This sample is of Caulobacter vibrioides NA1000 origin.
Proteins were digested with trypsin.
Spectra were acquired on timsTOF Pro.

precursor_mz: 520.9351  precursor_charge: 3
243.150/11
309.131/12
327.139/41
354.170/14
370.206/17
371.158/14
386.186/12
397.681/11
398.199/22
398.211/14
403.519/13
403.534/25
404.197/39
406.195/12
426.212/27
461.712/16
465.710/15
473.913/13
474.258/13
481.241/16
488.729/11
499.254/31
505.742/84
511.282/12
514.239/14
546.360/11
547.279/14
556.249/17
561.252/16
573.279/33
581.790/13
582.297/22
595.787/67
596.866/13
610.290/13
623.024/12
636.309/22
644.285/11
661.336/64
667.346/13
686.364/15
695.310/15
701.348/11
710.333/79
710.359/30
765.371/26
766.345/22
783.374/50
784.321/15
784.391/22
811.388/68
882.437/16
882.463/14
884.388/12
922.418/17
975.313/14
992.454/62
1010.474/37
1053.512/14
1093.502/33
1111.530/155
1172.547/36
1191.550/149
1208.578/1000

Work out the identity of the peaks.
309.131	y3-H2O
327.139	y3
397.681	y7-NH3(2+)
406.195	y7(2+)
426.212	y4
461.712	y8-NH3(2+)
499.254	PTAQT internal
505.742	y9(2+)
514.239	QTHF internal
556.249	y5-NH3
573.279	y5
595.787	y11-H2O(2+)
636.309	PTAQTH internal
661.336	y12(2+)
701.348	y13-NH3(2+)
710.333	y6
811.388	y7
922.418	y8-NH3
992.454	y9-H2O
1010.474	y9
1093.502	y10-H2O
1111.530	y10
1191.550	y11-NH3
1208.578	y11

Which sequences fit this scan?
AAPIPTAQTHFVNGH
Match probability: 0.99
Could also be: none close

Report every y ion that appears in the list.
y3, y4, y5, y6, y7, y9, y10, y11 and y12.

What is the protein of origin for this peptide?
Peptide methionine sulfoxide reductase MsrA 1 (msrA1, Q9A9I6), residues 21 to 35.